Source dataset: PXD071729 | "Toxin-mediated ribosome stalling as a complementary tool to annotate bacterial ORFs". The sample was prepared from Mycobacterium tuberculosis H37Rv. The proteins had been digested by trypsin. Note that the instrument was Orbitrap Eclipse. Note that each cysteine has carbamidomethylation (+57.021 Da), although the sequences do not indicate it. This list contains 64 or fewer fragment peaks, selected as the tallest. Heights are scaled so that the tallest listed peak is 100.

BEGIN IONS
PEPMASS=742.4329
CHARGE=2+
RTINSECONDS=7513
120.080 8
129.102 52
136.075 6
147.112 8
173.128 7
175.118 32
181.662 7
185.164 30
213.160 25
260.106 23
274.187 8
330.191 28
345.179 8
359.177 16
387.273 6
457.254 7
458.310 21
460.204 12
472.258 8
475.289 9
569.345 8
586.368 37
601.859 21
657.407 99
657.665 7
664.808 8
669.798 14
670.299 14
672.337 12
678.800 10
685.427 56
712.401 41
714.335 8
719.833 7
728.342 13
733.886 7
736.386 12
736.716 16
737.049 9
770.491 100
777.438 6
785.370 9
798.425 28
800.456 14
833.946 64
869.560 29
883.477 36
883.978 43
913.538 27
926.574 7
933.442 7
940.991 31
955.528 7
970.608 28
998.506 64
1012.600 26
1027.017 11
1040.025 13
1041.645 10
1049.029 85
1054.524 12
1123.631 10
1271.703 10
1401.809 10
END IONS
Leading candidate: IVMQVLDPINLTK (prob. 0.99)
PTMs: none
Chemical formula: C67H118N16O19S
Error: +2.2 ppm
Matched intensity: 20%
Cleavages seen: 8 of 12
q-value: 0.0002
Source protein: Phospholipid/glycerol acyltransferase domain-containing protein (Rv1428c, O06830)
Residues: 227-239
Observed mass: 1482.851 Da
Stretches of unproven order: I1-V2, M3-Q4, P8-I9, L11-T12
Peak labels: y6 685.427, y1-18 129.102, a2 185.164, y8 913.538, y9 1012.600, b2 213.160, y7 800.456, y11 1271.703, b10 1123.631, y4 475.289, y1 147.112, b4 472.258